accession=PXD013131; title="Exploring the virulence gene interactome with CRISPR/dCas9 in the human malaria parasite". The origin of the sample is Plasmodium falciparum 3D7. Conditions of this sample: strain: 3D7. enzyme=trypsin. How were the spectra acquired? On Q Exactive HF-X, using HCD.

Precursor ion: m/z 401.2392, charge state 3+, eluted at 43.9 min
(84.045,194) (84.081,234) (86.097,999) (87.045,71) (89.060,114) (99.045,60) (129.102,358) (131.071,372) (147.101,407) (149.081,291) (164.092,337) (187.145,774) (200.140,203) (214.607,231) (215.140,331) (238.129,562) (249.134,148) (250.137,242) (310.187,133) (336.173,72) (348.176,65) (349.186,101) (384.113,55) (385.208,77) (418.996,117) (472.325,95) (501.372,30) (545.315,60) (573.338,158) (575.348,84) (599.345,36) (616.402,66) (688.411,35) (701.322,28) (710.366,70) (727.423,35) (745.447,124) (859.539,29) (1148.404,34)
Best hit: TIEIEDKIIK
Certainty: 99%
Chemical formula: C54H96N12O18
Monoisotopic mass: 1200.6966 Da
Precursor error: -0.7 ppm
Explained intensity: 42%
Cleavages seen: 5 of 9
Source protein: Ras-related protein Rab-1B (PF3D7_0512600, A0A5K1K8H7)
Location: 49-58
Precursor neutral mass: 1200.696 Da
Identified fragments:
ion	m/z
y3²⁺	187.145
y4	501.372
y5	616.402
y6	745.447
b2	215.140
y1-H2O	129.102
imm(E-H2O)	84.045
imm(K-NH3)	84.081
imm(L/I)	86.097